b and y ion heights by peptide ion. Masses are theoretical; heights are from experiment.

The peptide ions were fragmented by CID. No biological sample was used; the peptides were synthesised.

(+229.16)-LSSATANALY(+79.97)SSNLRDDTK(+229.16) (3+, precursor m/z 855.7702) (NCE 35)
343.254(11) = b1;
376.276(15) = y1;
430.286(9) = b2;
432.243(4) = y5++;
477.323(61) = y2;
488.785(10) = y6++;
517.318(8) = b3;
545.806(3) = y7++;
588.355(12) = b4;
589.322(11) = y8++;
592.350(22) = y3;
632.838(14) = y9++;
689.403(18) = b5;
707.377(18) = y4;
754.353(10) = y10++;
760.440(12) = b6;
810.895(16) = y11++;
846.414(25) = y12++;
863.478(4) = y5;
874.483(12) = b7;
903.435(16) = y13++;
929.967(11) = b15++;
938.954(18) = y14++;
945.520(14) = b8;
976.562(4) = y6;
987.480(38) = b16++;
989.478(12) = y15++;
1024.996(13) = y16++;
1044.994(100) = b17++;
1058.604(11) = b9;
1068.512(11) = y17++;
1090.605(2) = y7;
1095.517(8) = b18++;
1112.028(16) = y18++;
1177.637(4) = y8;
1264.669(4) = y9;
1301.634(6) = b10;
1388.666(2) = b11;
1589.741(2) = b13

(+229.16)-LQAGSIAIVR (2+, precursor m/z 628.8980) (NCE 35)
274.187(4) = y2;
329.716(7) = y6++;
343.254(51) = b1;
387.271(4) = y3;
458.309(9) = y4;
471.313(46) = b2;
542.350(19) = b3;
571.393(6) = y5;
599.371(12) = b4;
658.425(10) = y6;
686.403(30) = b5;
715.446(41) = y7;
786.483(59) = y8;
799.488(31) = b6;
870.525(80) = b7;
914.542(100) = y9;
983.609(59) = b8;
1082.677(40) = b9

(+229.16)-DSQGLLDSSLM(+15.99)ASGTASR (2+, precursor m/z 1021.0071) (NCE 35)
345.197(9) = b1;
560.288(9) = b3;
730.393(18) = b5;
843.477(18) = b6;
958.504(100) = b7;
996.478(9) = y10;
1083.510(45) = y11

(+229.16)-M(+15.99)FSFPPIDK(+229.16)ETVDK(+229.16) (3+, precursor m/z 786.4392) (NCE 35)
376.276(36) = y1;
589.363(100) = y6++;
590.371(9) = y3;
691.419(9) = y4;
758.374(18) = b4;
800.472(45) = y10++;
874.006(9) = y11++;
917.522(9) = y12++;
991.056(45) = y13++;
1180.591(9) = b8

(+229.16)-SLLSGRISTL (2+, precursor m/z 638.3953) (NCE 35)
233.150(8) = y2;
317.202(48) = b1;
320.182(2) = y3;
422.266(100) = b6++;
423.756(2) = y8++;
430.286(61) = b2;
433.266(1) = y4;
478.808(9) = b7++;
522.324(19) = b8++;
543.370(97) = b3;
572.848(71) = b9++;
589.367(6) = y5;
630.402(18) = b4;
646.388(21) = y6;
687.424(20) = b5;
733.420(77) = y7;
843.525(5) = b6;
846.504(76) = y8;
956.609(3) = b7;
959.588(60) = y9;
1043.641(4) = b8;
1144.689(1) = b9

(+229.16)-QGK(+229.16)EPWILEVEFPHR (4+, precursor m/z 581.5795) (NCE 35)
175.119(2) = y1;
205.119(2) = y3++;
229.119(2) = y5+++;
278.653(3) = y4++;
312.178(2) = y2;
343.174(3) = y5++;
358.229(1) = b1;
386.758(5) = b3++;
392.709(5) = y6++;
409.231(25) = y3;
451.279(23) = b4++;
457.230(3) = y7++;
499.805(3) = b5++;
513.772(7) = y8++;
556.299(22) = y4;
570.314(5) = y9++;
592.845(30) = b6++;
649.387(100) = b7++;
685.342(29) = y5;
705.929(38) = b8++;
717.066(7) = b14+++;
770.450(72) = b9++;
772.508(7) = b3;
784.410(17) = y6;
819.985(14) = b10++;
884.506(26) = b11++;
913.453(12) = y7;
958.040(4) = b12++;
1026.537(5) = y8

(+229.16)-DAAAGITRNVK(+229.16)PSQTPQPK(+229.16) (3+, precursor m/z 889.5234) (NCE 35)
345.197(18) = b1;
376.276(15) = y1;
416.234(8) = b2;
473.328(85) = y2;
487.271(15) = b3;
493.285(3) = b8++;
550.307(5) = b9++;
556.319(5) = y8++;
558.308(8) = b4;
599.841(3) = b10++;
615.330(8) = b5;
698.440(64) = y4;
728.414(10) = b6;
734.948(18) = y9++;
778.470(100) = b11++;
784.482(5) = y10++;
799.488(15) = y5;
826.996(5) = b12++;
829.462(5) = b7;
841.504(15) = y11++;
870.512(18) = b13++;
919.554(5) = y12++;
927.546(5) = y6;
934.541(31) = b14++;
970.078(15) = y13++;
985.563(59) = b8;
1014.578(3) = y7;
1026.620(5) = y14++;
1033.592(8) = b16++;
1055.131(23) = y15++;
1090.649(23) = y16++;
1097.621(72) = b17++;
1099.606(8) = b9;
1111.631(56) = y8;
1126.168(10) = y17++;
1146.147(3) = b18++;
1161.687(49) = y18++;
1198.674(13) = b10;
1555.932(10) = b11

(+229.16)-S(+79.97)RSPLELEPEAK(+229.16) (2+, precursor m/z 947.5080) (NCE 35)
376.276(16) = y1;
397.169(3) = b1;
447.313(27) = y2;
553.270(4) = b2;
576.355(1) = y3;
579.334(1) = y8++;
611.308(2) = b8++;
640.302(4) = b3;
659.834(1) = b9++;
673.408(100) = y4;
724.355(2) = b10++;
749.427(15) = y11++;
759.874(42) = b11++;
802.451(14) = y5;
850.439(13) = b5;
915.535(72) = y6;
979.481(12) = b6;
1044.578(12) = y7;
1092.565(8) = b7;
1221.608(46) = b8;
1254.714(25) = y9;
1341.746(9) = y10;
1447.703(9) = b10;
1497.847(4) = y11;
1518.740(4) = b11

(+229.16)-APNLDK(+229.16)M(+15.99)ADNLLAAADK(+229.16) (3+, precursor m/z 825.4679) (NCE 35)
301.207(29) = b1;
376.276(86) = y1;
491.303(29) = y2;
562.340(43) = y3;
633.377(43) = y4;
704.414(71) = y5;
715.889(100) = b9++;
740.414(86) = b5;
772.911(43) = b10++;
817.498(29) = y6;
867.995(100) = y12++;
885.995(29) = b12++;
921.513(57) = b13++;
925.508(14) = y13++;
957.032(43) = b14++;
992.551(29) = b15++;
1044.625(86) = y8;
1050.064(100) = b16++;
1087.598(86) = y16++;
1159.652(57) = y9